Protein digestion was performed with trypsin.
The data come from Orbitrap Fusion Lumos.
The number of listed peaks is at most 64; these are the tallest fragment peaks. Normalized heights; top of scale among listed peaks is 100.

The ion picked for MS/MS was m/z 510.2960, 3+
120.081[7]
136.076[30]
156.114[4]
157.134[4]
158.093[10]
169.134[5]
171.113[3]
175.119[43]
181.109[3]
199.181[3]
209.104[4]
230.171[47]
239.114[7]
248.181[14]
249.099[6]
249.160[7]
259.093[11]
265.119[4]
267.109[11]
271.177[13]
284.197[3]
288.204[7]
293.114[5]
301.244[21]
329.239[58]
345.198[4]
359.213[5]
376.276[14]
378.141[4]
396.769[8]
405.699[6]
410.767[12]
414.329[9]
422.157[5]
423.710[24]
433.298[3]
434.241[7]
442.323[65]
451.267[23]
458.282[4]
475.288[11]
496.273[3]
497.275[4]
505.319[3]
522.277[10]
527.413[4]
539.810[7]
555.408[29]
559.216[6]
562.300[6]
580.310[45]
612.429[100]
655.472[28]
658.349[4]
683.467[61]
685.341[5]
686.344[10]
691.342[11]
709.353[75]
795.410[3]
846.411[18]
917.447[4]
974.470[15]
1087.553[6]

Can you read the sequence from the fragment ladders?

The 3+ precursor at m/z 510.2960 corresponds to a neutral mass of 1527.866 Da.

Reading from the C-terminal end, the y series starts at water plus a proton (19.018):
y1 175.119: +156.101 = R
y2 288.204: +113.085 = L/I
y3 451.267: +163.063 = Y
y4 580.310: +129.043 = E
y5 709.353: +129.043 = E
y6 846.411: +137.058 = H
y7 917.447: +71.036 = A
y8 974.470: +57.023 = G
y9 1087.553: +113.083 = L/I
Going from the last y ion to the whole peptide (MH+): 441.32 = possibly L/I + V, after taking off the terminal +229.16 (order not shown)

b series (read from the N-terminus; start 1.007, a proton):
b1 329.239: +328.232 = V with the terminal +229.16
b2 442.323: +113.084 = L/I
b3 555.408: +113.085 = L/I
b4 612.429: +57.021 = G
b5 683.467: +71.038 = A

The peptide assignment is (tmt)-VILGAHEEYIR, for which the calculated mass is 1527.861 Da. The ladders do not distinguish L from I.

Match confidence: 99%
Marked peaks: y(1) at 175.119, y(2) at 288.204, y(3) at 451.267, y(4) at 580.310, y(5) at 709.353, y(6) at 846.411, y(6)(2+) at 423.710, y(7) at 917.447, y(8) at 974.470, y(9) at 1087.553, b(1) at 329.239, b(2) at 442.323, b(3) at 555.408, b(4) at 612.429, b(5) at 683.467, b(6)(2+) at 410.767, b(7)(2+) at 475.288, b(8)(2+) at 539.810, y(1)-NH3 at 158.093, y(2)-NH3 at 271.177, y(3)-NH3 at 434.241, y(4)-H2O at 562.300, y(5)-H2O at 691.342, a(1) at 301.244, a(2) at 414.329, a(3) at 527.413, a(5) at 655.472, internal LG at 171.113, internal AH-CO at 181.109, internal AH at 209.104, internal HE-CO at 239.114, internal HE-H2O at 249.099, internal EE at 259.093, internal EY-CO at 265.119, internal HE at 267.109, internal ILG at 284.197, internal EY at 293.114, internal EEY at 422.157, internal HEEY at 559.216, immonium Y at 136.076, whole tag at 230.171